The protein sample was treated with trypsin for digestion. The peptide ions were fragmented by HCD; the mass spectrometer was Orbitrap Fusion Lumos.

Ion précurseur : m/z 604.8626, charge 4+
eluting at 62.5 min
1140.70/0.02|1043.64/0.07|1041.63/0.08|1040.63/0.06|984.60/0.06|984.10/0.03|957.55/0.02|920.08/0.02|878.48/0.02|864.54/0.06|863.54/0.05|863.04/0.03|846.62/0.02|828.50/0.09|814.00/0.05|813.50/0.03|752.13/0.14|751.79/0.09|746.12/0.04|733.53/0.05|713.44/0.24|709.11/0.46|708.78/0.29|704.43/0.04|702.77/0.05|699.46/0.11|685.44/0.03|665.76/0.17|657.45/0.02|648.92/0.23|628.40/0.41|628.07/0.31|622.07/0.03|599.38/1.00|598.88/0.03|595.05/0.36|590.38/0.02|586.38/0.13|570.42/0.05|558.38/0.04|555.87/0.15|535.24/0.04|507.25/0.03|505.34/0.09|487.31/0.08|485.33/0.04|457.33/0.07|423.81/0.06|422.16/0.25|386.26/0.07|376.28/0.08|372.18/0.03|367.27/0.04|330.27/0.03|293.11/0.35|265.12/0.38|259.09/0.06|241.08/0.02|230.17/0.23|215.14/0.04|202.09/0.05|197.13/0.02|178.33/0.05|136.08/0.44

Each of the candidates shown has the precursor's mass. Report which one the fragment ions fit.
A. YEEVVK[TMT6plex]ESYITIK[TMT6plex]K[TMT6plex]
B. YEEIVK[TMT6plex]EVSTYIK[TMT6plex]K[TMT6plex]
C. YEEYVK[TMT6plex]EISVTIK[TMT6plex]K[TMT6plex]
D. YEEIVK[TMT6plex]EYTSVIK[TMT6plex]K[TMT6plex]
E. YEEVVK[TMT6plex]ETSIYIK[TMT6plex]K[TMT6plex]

B, YEEIVK[TMT6plex]EVSTYIK[TMT6plex]K[TMT6plex].

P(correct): 99%
Annotated peaks: y1 = 376.28, y2 = 733.53, y2^2 = 367.27, y3 = 846.62, y3^2 = 423.81, y4^2 = 505.34, y5^2 = 555.87, y6^2 = 599.38, y7^2 = 648.92, y8^2 = 713.44, y9^3 = 595.05, y10^3 = 628.07, y11^3 = 665.76, y12^3 = 708.78, y13^3 = 751.79, b2 = 293.11, b3 = 422.16, b4 = 535.24, y6-H2O^2 = 590.38, y8-H2O^2 = 704.43, a2 = 265.12, a4 = 507.25, internal-EE-H2O = 241.08, internal-EE = 259.09, internal-EEI = 372.18, internal-VK[TMT6plex] = 457.33, internal-K[TMT6plex]E = 487.31, internal-IVK[TMT6plex] = 570.42, internal-VK[TMT6plex]E = 586.38, internal-VK[TMT6plex]EV = 685.44, internal-EIVK[TMT6plex] = 699.46, imm. Y = 136.08, intact tag = 230.17, y10^3+i = 628.40, y12^3+i = 709.11, y13^3+i = 752.13